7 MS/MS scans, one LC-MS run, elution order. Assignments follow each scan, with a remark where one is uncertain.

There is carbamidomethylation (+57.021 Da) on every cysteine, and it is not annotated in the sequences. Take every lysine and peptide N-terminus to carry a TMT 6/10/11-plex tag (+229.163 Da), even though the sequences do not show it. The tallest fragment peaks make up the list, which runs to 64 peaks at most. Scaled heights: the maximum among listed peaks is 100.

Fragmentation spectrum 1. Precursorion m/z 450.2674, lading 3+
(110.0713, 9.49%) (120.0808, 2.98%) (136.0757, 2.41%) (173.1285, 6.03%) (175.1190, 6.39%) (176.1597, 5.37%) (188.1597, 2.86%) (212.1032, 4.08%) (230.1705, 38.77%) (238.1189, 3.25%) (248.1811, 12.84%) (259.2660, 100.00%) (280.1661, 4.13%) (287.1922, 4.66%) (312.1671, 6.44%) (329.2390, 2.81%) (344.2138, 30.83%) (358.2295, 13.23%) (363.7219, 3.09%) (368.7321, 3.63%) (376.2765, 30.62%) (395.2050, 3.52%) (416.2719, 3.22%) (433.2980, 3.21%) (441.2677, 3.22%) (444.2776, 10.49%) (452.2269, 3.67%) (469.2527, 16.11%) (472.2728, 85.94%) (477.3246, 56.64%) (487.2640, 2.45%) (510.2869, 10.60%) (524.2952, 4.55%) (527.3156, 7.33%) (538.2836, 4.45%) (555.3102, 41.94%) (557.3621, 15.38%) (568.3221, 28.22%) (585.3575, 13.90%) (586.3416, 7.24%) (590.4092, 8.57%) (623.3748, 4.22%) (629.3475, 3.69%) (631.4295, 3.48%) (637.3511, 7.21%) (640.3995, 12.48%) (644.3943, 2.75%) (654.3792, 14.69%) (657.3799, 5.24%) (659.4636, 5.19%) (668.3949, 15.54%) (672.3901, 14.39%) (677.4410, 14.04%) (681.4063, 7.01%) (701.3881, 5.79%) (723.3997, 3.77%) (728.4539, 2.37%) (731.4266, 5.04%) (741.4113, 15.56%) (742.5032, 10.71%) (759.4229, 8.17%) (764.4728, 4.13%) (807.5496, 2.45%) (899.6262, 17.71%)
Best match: unassigned

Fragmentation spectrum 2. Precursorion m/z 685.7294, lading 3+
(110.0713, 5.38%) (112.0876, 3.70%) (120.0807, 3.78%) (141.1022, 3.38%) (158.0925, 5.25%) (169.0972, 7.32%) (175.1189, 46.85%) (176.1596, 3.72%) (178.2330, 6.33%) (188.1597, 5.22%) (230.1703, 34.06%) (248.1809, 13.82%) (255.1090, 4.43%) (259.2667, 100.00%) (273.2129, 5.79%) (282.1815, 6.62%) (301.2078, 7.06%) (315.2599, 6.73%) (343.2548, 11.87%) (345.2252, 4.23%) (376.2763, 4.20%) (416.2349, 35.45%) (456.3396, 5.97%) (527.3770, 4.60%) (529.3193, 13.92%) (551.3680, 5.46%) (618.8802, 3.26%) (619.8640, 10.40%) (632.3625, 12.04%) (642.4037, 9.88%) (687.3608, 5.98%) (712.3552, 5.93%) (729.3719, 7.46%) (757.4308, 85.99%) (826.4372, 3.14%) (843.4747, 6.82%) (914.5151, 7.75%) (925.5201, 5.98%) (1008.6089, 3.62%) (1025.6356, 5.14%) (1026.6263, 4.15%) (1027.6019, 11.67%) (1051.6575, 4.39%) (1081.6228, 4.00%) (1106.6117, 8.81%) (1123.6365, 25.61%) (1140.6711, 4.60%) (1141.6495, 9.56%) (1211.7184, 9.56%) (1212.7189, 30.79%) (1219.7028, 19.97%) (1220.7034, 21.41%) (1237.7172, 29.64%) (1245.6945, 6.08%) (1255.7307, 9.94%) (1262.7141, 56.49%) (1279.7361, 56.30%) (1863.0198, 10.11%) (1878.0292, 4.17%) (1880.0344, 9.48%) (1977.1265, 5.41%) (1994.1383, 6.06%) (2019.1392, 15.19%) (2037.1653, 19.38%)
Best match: ADILDPALLRPGRFDR as its M+1 isotope
Estimated probability: 0.90
What each peak is:
112.0876 → immonium R-NH3
120.0807 → immonium F
158.0925 → y1-NH3
175.1189 → y1
230.1703 → whole tag
273.2129 → a1
282.1815 → PAL internal
301.2078 → b1
416.2349 → b2
529.3193 → b3
551.3680 → PALLR internal
642.4037 → b4
757.4308 → b5
925.5201 → b7
1279.7361 → y11-H2O
1863.0198 → b15-NH3

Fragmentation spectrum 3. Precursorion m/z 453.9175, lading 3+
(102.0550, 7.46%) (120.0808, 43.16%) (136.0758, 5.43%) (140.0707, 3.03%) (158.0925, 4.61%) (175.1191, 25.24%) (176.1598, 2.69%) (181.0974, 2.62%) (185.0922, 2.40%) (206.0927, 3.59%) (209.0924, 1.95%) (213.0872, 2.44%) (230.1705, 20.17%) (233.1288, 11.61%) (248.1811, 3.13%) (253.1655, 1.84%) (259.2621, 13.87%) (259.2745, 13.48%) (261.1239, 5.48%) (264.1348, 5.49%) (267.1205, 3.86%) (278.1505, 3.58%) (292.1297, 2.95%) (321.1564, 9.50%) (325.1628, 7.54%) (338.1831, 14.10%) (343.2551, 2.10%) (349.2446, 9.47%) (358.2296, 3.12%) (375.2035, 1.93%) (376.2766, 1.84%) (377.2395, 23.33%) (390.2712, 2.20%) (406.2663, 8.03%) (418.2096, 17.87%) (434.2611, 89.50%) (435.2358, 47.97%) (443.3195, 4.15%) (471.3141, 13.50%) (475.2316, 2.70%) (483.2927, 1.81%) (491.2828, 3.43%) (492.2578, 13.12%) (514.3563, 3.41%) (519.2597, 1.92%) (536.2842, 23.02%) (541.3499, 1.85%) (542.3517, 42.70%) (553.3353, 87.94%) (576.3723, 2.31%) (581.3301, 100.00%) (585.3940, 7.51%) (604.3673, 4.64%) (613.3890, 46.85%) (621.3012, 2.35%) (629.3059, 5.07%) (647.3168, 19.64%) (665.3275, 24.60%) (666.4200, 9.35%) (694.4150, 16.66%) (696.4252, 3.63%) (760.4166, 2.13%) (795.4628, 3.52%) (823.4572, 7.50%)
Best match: FGFIETPYR as its M+1 isotope
Estimated probability: 0.99
What each peak is:
102.0550 → immonium E
120.0808 → immonium F
136.0758 → immonium Y
158.0925 → y1-NH3
175.1191 → y1
230.1705 → whole tag
233.1288 → PY-CO internal
261.1239 → PY internal
321.1564 → y2-NH3
338.1831 → y2
349.2446 → a1
377.2395 → b1
406.2663 → a2
418.2096 → y3-NH3
434.2611 → b2
435.2358 → y3
519.2597 → y4-NH3
536.2842 → y4
553.3353 → a3
581.3301 → b3
647.3168 → y5-H2O
665.3275 → y5
666.4200 → a4
694.4150 → b4
795.4628 → a5
823.4572 → b5

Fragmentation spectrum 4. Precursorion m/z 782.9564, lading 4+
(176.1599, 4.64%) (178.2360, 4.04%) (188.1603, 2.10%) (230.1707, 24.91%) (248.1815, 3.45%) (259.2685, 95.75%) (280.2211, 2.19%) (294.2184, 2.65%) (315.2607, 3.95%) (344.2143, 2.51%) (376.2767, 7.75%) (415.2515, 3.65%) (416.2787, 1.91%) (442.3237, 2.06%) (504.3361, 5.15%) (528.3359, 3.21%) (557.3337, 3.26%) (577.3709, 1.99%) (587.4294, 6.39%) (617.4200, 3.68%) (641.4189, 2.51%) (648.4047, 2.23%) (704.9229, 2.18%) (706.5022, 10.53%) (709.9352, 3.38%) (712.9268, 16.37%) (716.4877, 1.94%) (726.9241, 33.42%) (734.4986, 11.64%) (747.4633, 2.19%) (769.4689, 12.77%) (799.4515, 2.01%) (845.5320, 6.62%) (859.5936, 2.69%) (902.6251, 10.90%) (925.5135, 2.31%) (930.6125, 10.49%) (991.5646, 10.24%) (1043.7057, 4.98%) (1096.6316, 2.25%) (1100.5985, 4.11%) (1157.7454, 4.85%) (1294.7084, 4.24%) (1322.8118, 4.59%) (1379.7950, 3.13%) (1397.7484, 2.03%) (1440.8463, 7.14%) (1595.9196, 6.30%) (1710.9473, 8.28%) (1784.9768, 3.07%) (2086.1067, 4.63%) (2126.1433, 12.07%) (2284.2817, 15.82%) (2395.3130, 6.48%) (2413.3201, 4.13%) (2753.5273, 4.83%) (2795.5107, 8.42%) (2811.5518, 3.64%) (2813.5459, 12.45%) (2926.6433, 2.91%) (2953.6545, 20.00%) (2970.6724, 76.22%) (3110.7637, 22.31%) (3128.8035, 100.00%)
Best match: KFPVLNTSIDDKTDEVIQK with a sodium ion in place of a proton (+21.982 Da); the site is not settled
Estimated probability: 0.90
What each peak is:
230.1707 → whole tag
294.2184 → b1++
376.2767 → y1
416.2787 → b3++
504.3361 → y2
587.4294 → b1
617.4200 → y3
706.5022 → a2
709.9352 → y8++
716.4877 → y4
734.4986 → b2
845.5320 → y5
902.6251 → a4
930.6125 → b4
1043.7057 → b5
1157.7454 → b6
1595.9196 → b10
1710.9473 → b11
2086.1067 → y14
2284.2817 → b14
2395.3130 → y17
2413.3201 → b15
2753.5273 → b18
3128.8035 → p

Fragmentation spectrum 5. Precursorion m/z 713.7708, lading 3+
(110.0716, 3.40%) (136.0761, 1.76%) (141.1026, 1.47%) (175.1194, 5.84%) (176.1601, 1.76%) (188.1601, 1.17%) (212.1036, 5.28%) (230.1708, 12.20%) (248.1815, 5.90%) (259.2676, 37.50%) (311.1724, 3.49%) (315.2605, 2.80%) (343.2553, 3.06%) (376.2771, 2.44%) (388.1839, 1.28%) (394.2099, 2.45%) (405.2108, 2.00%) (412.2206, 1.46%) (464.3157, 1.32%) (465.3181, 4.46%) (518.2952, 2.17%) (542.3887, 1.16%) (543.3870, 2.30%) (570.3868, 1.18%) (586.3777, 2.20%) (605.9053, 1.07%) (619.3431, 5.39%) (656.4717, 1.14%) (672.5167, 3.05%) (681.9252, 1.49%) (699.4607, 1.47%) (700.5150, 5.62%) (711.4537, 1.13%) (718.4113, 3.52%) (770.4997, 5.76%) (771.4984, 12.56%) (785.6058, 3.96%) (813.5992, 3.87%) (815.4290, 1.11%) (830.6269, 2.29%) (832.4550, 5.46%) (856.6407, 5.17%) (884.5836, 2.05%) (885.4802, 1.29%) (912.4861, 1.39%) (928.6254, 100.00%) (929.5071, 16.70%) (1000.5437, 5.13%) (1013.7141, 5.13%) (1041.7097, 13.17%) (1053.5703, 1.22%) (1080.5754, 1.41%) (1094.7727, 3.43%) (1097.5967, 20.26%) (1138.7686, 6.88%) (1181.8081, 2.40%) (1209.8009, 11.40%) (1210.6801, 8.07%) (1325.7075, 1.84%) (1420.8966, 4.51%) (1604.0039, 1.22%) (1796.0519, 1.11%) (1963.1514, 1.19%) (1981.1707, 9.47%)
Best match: IKIDIPAPNVTITER as its M+1 isotope
Estimated probability: 0.99
What each peak is:
175.1194 → y1
212.1036 → PN internal
230.1708 → whole tag
311.1724 → PNV internal
315.2605 → a1
343.2553 → b1
388.1839 → y3-NH3
405.2108 → y3
412.2206 → PNVT internal
518.2952 → y4
586.3777 → KID internal
619.3431 → y5
672.5167 → a2
699.4607 → KIDI internal
700.5150 → b2
718.4113 → y6
785.6058 → a3
813.5992 → b3
815.4290 → y7-NH3
832.4550 → y7
912.4861 → y8-NH3
928.6254 → b4
929.5071 → y8
1000.5437 → y9
1013.7141 → a5
1041.7097 → b5
1080.5754 → y10-NH3
1097.5967 → y10
1138.7686 → b6
1181.8081 → a7
1209.8009 → b7
1210.6801 → y11
1325.7075 → y12
1420.8966 → b9
1796.0519 → y14

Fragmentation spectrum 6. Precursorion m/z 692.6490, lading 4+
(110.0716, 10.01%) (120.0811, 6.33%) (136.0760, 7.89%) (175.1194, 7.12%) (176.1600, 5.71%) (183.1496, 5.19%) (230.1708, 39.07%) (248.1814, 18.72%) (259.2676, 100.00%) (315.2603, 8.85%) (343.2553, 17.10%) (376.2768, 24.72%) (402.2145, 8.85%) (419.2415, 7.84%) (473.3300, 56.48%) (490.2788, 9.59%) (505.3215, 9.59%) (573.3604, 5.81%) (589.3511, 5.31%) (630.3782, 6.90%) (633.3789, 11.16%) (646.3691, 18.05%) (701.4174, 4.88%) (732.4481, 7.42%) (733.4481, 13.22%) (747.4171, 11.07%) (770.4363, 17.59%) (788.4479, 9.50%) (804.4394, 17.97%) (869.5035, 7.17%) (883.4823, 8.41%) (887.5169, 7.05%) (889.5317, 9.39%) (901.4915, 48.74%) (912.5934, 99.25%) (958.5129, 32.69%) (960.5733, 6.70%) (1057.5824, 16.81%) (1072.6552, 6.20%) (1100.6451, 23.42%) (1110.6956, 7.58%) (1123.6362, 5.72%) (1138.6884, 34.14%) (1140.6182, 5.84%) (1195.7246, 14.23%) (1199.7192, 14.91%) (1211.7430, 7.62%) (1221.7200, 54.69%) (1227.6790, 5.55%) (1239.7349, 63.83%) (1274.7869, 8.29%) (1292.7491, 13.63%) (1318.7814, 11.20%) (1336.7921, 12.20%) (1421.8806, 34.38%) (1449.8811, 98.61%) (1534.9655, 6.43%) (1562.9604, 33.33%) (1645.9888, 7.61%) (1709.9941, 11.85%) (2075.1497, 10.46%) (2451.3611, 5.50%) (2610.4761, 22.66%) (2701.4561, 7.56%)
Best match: LPKDPETPIIM(+15.99)VGPGTGVAPFR as its M+1 isotope
Estimated probability: 0.99
What each peak is:
120.0811 → immonium F
175.1194 → y1
230.1708 → whole tag
315.2603 → a1
343.2553 → b1
402.2145 → y3-NH3
419.2415 → y3
490.2788 → y4
589.3511 → y5
646.3691 → y6
747.4171 → y7
804.4394 → y8
883.4823 → y9-H2O
901.4915 → y9
912.5934 → b4
958.5129 → y10
1057.5824 → y11
1110.6956 → a6
1138.6884 → b6
1140.6182 → y12-CH4SO
1211.7430 → a7
1221.7200 → b7-H2O
1239.7349 → b7
1318.7814 → b8-H2O
1336.7921 → b8
1421.8806 → a9
1449.8811 → b9
1534.9655 → a10
1562.9604 → b10
1645.9888 → b11-CH4SO
1709.9941 → b11

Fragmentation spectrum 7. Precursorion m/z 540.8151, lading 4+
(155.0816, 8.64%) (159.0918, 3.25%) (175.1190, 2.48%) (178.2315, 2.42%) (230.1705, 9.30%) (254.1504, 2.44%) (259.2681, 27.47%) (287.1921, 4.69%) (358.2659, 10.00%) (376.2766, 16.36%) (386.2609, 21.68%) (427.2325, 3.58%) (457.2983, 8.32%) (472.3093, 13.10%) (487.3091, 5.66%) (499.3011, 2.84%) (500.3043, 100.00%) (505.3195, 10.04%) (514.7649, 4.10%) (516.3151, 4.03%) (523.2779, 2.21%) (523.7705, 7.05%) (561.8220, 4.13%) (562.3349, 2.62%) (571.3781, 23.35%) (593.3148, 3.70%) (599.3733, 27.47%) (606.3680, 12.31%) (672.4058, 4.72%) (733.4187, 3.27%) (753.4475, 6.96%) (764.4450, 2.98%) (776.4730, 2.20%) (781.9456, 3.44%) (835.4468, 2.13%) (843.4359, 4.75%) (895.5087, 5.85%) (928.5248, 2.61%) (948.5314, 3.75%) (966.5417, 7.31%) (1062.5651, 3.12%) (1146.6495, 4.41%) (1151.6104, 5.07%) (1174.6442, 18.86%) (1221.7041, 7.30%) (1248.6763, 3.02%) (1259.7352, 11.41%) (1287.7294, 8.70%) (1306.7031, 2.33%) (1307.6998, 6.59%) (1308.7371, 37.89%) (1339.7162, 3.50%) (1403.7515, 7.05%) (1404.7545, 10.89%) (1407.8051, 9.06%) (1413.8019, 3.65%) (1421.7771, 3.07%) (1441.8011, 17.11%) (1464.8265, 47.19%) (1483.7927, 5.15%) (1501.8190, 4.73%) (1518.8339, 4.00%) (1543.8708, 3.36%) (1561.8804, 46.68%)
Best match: unidentified

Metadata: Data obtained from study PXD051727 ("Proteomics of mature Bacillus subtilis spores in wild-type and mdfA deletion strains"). The biological material was derived from Bacillus subtilis PY79. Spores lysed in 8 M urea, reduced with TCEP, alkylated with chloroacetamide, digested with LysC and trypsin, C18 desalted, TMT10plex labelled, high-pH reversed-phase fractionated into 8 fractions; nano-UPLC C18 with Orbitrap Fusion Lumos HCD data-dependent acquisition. The sample: strain: PY79; material: mature spores; extract: high pH reversed-phase peptide fraction; fraction: 6. Enzyme used for proteolysis: trypsin.